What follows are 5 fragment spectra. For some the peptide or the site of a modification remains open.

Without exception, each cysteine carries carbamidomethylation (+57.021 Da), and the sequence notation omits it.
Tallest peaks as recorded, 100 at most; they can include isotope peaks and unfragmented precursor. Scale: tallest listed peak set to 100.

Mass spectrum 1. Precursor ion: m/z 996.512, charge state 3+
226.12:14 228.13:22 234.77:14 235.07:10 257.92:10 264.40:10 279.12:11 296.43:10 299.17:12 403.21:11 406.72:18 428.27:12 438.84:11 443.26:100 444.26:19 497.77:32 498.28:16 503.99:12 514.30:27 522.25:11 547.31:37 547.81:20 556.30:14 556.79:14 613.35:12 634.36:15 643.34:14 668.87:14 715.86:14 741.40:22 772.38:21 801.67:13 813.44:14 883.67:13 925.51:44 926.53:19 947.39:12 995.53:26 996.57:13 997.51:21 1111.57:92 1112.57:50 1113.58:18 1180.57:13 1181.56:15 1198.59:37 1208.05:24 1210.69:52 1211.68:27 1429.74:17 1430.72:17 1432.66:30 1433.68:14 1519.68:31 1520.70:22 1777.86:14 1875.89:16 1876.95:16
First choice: RLSAQGQAISVVGSLSSM(+15.99)SPLEEEAPQAK with an M+1 precursor
Probability: 0.99
Alternative assignments: none close
Protein match: Symplekin (SYMPK, Q92797) | Protein's organism: Homo sapiens
Annotation:
m/z 443.26: y4
m/z 1111.57: y10
m/z 1210.69: b12
m/z 1112.57: y10 isotope
m/z 925.51: b9
m/z 1198.59: y11
m/z 547.31: b11-18(2+)
m/z 497.77: b10-18(2+)
m/z 1519.68: y14
m/z 1432.66: y13
m/z 1211.68: b12 isotope
m/z 514.30: y5
m/z 1520.70: y14 isotope
m/z 741.40: b7
m/z 772.38: y7
m/z 547.81: b11-18(2+) isotope
m/z 926.53: b9 isotope
m/z 444.26: y4 isotope
m/z 406.72: b8(2+)
m/z 1113.58: y10 2nd isotope
m/z 498.28: b10-18(2+) isotope
m/z 634.36: b13(2+)
m/z 1181.56: y11-17
m/z 1433.68: y13 isotope
m/z 226.12: int. PQ
m/z 668.87: b14-18(2+)
m/z 643.34: y6
m/z 1180.57: y11-18
m/z 613.35: b6
m/z 428.27: b4
m/z 235.07: int. SM(+15.99)

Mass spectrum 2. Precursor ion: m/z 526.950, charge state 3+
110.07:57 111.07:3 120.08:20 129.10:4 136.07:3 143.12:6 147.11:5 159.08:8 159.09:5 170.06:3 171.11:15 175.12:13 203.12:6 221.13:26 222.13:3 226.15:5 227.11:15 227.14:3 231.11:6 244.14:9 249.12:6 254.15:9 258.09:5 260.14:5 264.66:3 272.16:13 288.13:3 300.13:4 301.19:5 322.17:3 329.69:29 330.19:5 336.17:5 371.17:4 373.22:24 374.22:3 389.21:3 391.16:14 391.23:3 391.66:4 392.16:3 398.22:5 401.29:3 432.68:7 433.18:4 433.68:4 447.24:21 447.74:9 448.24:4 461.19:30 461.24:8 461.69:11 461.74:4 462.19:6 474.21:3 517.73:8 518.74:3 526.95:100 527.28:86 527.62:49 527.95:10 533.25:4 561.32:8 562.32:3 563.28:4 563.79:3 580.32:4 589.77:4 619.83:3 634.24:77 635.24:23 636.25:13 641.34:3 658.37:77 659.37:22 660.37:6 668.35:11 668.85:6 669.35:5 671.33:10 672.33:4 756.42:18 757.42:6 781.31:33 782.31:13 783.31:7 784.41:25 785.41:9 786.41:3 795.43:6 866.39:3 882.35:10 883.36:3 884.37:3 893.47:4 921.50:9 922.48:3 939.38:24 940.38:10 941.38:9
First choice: SRPLGCLHPCILR
Probability: 0.99
Alternative assignments: none close
Protein match: NF-X1-type zinc finger protein NFXL1 (NFXL1, Q6ZNB6) | Protein's organism: Homo sapiens
Annotation:
m/z 526.95: prec(3+)
m/z 527.28: prec(3+) isotope
m/z 658.37: y5
m/z 110.07: immonium H
m/z 527.62: prec(3+) 2nd isotope
m/z 329.69: y5(2+)
m/z 784.41: b7
m/z 659.37: y5 isotope
m/z 756.42: a7
m/z 227.11: b2-17
m/z 175.12: y1
m/z 668.35: y11(2+)
m/z 527.95: prec(3+) 3rd isotope
m/z 671.33: b6
m/z 785.41: b7 isotope
m/z 244.14: b2
m/z 461.24: b8(2+)
m/z 561.32: y4
m/z 757.42: a7 isotope
m/z 795.43: y6
m/z 660.37: y5 2nd isotope
m/z 668.85: y11(2+) isotope
m/z 330.19: y5(2+) isotope
m/z 669.35: y11(2+) 2nd isotope
m/z 398.22: y6(2+)
m/z 336.17: b6(2+)
m/z 461.74: b8(2+) isotope
m/z 589.77: b10(2+)
m/z 672.33: b6 isotope
m/z 371.17: int. PCI
m/z 563.28: y9(2+)
m/z 401.29: y3
m/z 786.41: b7 2nd isotope
m/z 619.83: y10(2+)
m/z 563.79: y9(2+) isotope
m/z 111.07: immonium H isotope
m/z 641.34: y5-17
m/z 562.32: y4 isotope

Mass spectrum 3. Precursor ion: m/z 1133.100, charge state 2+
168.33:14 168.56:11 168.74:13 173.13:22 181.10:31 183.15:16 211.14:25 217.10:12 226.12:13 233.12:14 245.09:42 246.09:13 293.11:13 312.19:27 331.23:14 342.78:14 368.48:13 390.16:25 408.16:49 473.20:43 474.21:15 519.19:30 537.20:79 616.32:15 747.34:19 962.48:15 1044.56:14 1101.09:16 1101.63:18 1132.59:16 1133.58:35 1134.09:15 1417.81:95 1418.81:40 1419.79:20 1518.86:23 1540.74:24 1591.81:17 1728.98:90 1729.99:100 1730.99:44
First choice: no confident match

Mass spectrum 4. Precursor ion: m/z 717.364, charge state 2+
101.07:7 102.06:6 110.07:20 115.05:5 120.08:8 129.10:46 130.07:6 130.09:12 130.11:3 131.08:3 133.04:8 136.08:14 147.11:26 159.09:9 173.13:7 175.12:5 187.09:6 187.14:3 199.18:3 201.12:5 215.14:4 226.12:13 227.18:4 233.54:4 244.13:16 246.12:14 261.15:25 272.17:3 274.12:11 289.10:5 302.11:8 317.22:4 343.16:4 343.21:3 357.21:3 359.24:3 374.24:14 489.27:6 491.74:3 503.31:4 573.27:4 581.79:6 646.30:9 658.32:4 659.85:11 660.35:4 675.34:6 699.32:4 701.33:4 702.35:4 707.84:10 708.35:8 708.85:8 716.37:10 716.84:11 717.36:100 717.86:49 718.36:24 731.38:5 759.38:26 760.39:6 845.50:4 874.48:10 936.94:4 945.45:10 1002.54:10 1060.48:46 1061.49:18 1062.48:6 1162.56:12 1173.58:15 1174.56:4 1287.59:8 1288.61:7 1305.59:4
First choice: DRTCIIWDLNK
Probability: 0.99
Alternative assignments: none close
Protein match: WD repeat and FYVE domain-containing protein 3 (WDFY3, Q8IZQ1) | Protein's organism: Homo sapiens
Annotation:
m/z 717.36: prec(2+)
m/z 717.86: prec(2+) isotope
m/z 129.10: y1-18
m/z 1060.48: b8
m/z 147.11: y1
m/z 759.38: b6
m/z 261.15: y2
m/z 718.36: prec(2+) 2nd isotope
m/z 1061.49: b8 isotope
m/z 244.13: y2-17
m/z 1173.58: b9
m/z 246.12: int. CI-28
m/z 374.24: y3
m/z 130.09: y1-17
m/z 274.12: int. CI
m/z 659.85: y10(2+)
m/z 945.45: b7
m/z 159.09: immonium W
m/z 646.30: b5
m/z 708.85: prec-17(2+)
m/z 302.11: int. WD
m/z 133.04: immonium C(cam)
m/z 760.39: b6 isotope
m/z 489.27: y4
m/z 581.79: y9(2+)
m/z 1062.48: b8 2nd isotope
m/z 675.34: y5
m/z 731.38: a6
m/z 227.18: int. II
m/z 658.32: y5-17
m/z 660.35: y10(2+) isotope
m/z 343.16: int. DLN
m/z 199.18: int. II-28
m/z 130.11: y1-18 isotope
m/z 357.21: y3-17

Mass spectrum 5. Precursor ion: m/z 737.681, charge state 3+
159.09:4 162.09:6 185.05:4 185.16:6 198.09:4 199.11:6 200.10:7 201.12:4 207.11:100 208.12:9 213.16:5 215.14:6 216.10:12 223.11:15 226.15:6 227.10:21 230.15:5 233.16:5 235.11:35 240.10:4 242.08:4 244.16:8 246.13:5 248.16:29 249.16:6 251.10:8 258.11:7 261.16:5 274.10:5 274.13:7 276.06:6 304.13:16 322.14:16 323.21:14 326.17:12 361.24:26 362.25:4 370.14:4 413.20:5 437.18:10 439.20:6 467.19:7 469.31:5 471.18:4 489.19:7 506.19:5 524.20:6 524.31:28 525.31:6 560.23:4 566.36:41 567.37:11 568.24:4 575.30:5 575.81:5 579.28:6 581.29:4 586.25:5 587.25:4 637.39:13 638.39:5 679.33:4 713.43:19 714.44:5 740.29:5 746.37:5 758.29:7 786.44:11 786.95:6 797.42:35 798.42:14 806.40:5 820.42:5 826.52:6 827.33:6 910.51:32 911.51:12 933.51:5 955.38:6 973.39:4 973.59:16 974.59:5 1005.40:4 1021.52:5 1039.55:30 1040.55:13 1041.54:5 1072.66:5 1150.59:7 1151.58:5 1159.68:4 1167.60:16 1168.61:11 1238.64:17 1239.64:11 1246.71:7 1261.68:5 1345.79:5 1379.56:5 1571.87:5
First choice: SFSYTGDSQAQELCLYLTK
Probability: 0.99
Alternative assignments: none close
Protein match: Gamma-tubulin complex component 2 (TUBGCP2, Q9BSJ2) | Protein's organism: Homo sapiens
Annotation:
m/z 207.11: a2
m/z 235.11: b2
m/z 797.42: y6
m/z 910.51: y7
m/z 1039.55: y8
m/z 248.16: y2
m/z 524.31: y4
m/z 361.24: y3
m/z 1238.64: y10
m/z 322.14: b3
m/z 1167.60: y9
m/z 304.13: b3-18
m/z 223.11: int. SY-28
m/z 798.42: y6 isotope
m/z 637.39: y5
m/z 1040.55: y8 isotope
m/z 216.10: int. SQ
m/z 911.51: y7 isotope
m/z 1239.64: y10 isotope
m/z 1168.61: y9 isotope
m/z 437.18: int. CLY
m/z 208.12: a2 isotope
m/z 251.10: int. SY
m/z 758.29: b7
m/z 467.19: b4-18
m/z 258.11: int. QE
m/z 200.10: int. QA
m/z 525.31: y4 isotope
m/z 249.16: y2 isotope
m/z 215.14: int. LT
m/z 955.38: b9-18
m/z 230.15: y2-18
m/z 575.30: y9-18(2+)
m/z 575.81: y9-18(2+) isotope
m/z 638.39: y5 isotope
m/z 740.29: b7-18
m/z 274.10: int. TGD
m/z 586.25: b5
m/z 1041.54: y8 2nd isotope
m/z 198.09: int. SQ-18
m/z 973.39: b9
m/z 568.24: b5-18
m/z 240.10: int. QE-18
m/z 362.25: y3 isotope

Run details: Material from Homo sapiens was analysed. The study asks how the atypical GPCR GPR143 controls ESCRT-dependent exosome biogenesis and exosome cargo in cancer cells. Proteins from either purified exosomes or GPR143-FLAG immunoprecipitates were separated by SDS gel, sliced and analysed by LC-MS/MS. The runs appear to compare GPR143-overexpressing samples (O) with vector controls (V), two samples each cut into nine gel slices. What were the spectra measured on? Q Exactive.